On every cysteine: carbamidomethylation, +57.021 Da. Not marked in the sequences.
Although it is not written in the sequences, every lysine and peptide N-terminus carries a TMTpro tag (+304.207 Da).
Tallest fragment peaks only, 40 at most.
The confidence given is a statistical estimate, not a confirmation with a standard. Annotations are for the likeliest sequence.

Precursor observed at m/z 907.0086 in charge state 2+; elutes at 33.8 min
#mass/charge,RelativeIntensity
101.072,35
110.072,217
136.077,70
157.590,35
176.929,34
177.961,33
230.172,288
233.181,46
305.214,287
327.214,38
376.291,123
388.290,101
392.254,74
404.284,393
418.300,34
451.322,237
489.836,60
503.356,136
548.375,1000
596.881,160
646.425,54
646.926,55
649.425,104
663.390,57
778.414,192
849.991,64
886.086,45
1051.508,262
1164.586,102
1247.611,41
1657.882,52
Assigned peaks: y1 (451.32), y2 (548.38), y3 (649.43), b1 (404.28), b2 (503.36), b3 (663.39), b4 (778.41), b7 (1051.51), b8 (1164.59), a1 (376.29), intact tag (305.21)
Proposed sequence: VVCDGTDLTPK - 99%
Formula: C66[13C]14H135N15[15N]4O25S | Calculated mass: 1811.9948 Da | Mass error: +4.3 ppm | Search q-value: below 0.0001 | Protein match: Diacylglycerol kinase iota (Dgki, D3YWQ0) | Precursor neutral mass: 1812.003 Da

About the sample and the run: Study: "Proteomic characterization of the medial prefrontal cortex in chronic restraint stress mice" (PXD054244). Sample from Mus musculus. Sample conditions: material: medial prefrontal cortex. Proteolysis: trypsin. Mass spectrometer: Orbitrap Fusion Lumos.